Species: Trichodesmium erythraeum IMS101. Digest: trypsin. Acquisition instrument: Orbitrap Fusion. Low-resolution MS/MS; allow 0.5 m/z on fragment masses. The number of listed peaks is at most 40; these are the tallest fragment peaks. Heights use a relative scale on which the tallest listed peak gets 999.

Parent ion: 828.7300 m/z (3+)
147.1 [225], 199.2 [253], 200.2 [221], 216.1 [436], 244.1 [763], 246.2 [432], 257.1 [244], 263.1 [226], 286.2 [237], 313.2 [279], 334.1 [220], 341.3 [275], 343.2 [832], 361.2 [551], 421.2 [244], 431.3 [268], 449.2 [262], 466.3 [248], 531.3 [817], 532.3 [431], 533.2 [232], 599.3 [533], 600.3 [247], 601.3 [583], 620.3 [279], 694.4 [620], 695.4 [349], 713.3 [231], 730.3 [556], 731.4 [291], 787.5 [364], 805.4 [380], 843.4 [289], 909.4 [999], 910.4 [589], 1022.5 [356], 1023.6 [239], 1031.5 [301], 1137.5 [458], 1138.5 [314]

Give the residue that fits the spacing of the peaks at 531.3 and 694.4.
Observed 163.1, residue mass 163.1, matched to tyrosine (Y).

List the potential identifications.
  NEVQQMLAQSAM(ox)DLSQYGIDVK, probability 0.98

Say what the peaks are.
147.1 is y1, 216.1 is a2, 244.1 is b2, 246.2 is y2, 343.2 is b3, 361.2 is y3, 531.3 is y5, 599.3 is b5, 600.3 is b5 isotope, 694.4 is y6, 695.4 is y6 isotope, 730.3 is b6, 731.4 is b6 isotope, 805.4 is y7-NH3, 843.4 is b7, 909.4 is y8, 910.4 is y8 isotope, 1022.5 is y9, 1023.6 is y9 isotope, 1137.5 is y10, 1138.5 is y10 isotope